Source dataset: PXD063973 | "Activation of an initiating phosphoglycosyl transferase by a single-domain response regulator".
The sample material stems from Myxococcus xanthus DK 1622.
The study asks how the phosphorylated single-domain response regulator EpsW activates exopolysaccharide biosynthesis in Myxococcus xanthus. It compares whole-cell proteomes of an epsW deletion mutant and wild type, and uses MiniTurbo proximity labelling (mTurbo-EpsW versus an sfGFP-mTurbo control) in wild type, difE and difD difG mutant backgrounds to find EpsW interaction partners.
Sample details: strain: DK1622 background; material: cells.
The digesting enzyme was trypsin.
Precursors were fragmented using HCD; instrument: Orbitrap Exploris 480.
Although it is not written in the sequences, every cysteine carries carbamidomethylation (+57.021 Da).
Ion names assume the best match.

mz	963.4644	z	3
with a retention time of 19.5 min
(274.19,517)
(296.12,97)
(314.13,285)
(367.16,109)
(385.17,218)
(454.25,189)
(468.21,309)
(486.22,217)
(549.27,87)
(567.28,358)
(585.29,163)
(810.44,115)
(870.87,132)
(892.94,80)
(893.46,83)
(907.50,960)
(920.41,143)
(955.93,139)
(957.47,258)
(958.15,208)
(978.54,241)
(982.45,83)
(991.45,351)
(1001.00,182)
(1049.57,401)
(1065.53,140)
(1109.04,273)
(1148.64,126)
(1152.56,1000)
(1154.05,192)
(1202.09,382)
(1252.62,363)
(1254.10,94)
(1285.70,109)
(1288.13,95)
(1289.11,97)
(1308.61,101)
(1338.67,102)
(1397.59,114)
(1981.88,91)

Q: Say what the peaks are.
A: 274.19 = y2, 810.44 = y8, 907.50 = y9, 454.25 = y9(2+), 978.54 = y10, 1049.57 = y11, 1148.64 = y12, 1285.70 = y13, 1001.00 = y20(2+), 1065.53 = y21(2+), 1109.04 = y22(2+), 1152.56 = y23(2+), 1202.09 = y24(2+), 1252.62 = y25(2+), 1288.13 = y26(2+), 1338.67 = y27(2+), 314.13 = b3, 385.17 = b4, 486.22 = b5, 585.29 = b6, 870.87 = b17(2+), 920.41 = b18(2+), 955.93 = b19(2+), 1981.88 = b20, 991.45 = b20(2+), 296.12 = b3-H2O, 367.16 = b4-H2O, 468.21 = b5-H2O, 567.28 = b6-H2O, 982.45 = b20-H2O(2+)

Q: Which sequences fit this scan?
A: PDTATVSSESEFSGHAHVAAPPPAGVDVR 0.98

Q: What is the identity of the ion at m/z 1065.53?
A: m/z 1065.53 is y21(2+): the last 21 residues (ESEFSGHAHVAAPPPAGVDVR), charge 2+.

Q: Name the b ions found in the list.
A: b3, b4, b5, b6, b17, b18, b19 and b20.